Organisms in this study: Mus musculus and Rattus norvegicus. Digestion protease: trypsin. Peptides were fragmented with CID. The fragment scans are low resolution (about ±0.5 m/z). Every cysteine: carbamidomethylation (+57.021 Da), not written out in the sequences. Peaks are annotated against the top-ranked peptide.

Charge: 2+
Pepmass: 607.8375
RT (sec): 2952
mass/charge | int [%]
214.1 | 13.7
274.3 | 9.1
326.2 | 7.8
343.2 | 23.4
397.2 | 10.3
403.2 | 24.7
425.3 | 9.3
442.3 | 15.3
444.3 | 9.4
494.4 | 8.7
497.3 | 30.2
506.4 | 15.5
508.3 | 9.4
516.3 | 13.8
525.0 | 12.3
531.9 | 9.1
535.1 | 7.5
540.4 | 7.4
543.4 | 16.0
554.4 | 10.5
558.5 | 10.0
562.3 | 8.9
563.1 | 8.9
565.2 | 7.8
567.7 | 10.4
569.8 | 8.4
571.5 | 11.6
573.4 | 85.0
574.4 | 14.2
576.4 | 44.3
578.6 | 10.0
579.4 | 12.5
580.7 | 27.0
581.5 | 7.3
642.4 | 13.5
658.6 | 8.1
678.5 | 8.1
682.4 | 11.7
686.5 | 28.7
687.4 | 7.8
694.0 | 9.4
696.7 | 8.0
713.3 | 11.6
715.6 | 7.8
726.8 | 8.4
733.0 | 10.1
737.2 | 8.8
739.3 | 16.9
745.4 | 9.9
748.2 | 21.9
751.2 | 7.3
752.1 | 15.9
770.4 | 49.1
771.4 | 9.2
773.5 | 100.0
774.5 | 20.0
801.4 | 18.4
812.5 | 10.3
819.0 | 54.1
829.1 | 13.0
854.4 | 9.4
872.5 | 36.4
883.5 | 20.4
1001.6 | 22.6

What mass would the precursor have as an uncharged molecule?
Subtract 1.00728 from the m/z and multiply the result by 2: 1213.660 Da.

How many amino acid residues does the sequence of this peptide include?
11 residues.

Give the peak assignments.
214.1 = b2, 274.3 = y2, 326.2 = b3-NH3, 343.2 = b3, 403.2 = y3, 425.3 = b4-NH3, 442.3 = b4, 516.3 = y4, 558.5 = y10 2+, 573.4 = y5, 574.4 = y5 isotope, 642.4 = b6, 686.5 = y6, 687.4 = y6 isotope, 773.5 = y7, 774.5 = y7 isotope, 812.5 = b8, 872.5 = y8, 1001.6 = y9

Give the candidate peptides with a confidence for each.
VNEVSLGIEVR (0.99)